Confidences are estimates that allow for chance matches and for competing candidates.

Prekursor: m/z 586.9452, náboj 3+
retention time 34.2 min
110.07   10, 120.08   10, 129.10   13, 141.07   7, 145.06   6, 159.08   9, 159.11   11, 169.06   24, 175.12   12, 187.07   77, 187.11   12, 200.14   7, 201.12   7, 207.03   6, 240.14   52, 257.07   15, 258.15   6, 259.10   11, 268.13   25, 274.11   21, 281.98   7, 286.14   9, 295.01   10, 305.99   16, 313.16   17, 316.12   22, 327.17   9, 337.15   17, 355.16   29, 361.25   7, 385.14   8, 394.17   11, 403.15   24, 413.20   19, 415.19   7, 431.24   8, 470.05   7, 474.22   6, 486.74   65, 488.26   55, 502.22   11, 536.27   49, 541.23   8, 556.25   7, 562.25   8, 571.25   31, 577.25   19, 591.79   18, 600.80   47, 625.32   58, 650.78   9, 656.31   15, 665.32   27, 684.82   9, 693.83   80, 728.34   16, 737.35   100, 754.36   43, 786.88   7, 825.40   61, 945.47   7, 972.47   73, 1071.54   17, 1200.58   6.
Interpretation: EGVSGEEVFAEHGGQAR
Estimated confidence: high
Other candidates: nothing close
Molecular formula: C73H111N23O28
Mass error: +9.6 ppm
Taxon: Homo sapiens
Neutral mass: 1757.814 Da
Stretches of unproven order: E1-G2, G14-A16
Annotated peaks: {"y1": 175.12, "y4": 431.24, "y5": 488.26, "y6": 625.32, "y6^2": 313.16, "y7": 754.36, "y8": 825.40, "y8^2": 413.20, "y9": 972.47, "y9^2": 486.74, "y10": 1071.54, "y10^2": 536.27, "y11": 1200.58, "y11^2": 600.80, "y12^2": 665.32, "y13^2": 693.83, "y14^2": 737.35, "y15^2": 786.88, "b2": 187.07, "b3": 286.14, "y11-18^2": 591.79, "y12-18^2": 656.31, "y13-18^2": 684.82, "y14-18^2": 728.34, "b2-18": 169.06, "b3-18": 268.13, "b4-18": 355.16, "b6-18": 541.23, "a2": 159.08, "a3": 258.15, "int SG": 145.06, "int VS-28": 159.11, "int VS": 187.11, "int EE": 259.10, "int SGE": 274.11, "int GEE": 316.12, "int SGEE": 403.15, "int GEEV": 415.19, "imm H": 110.07, "imm F": 120.08}

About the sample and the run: Sample from Homo sapiens. Acquired with HCD fragmentation.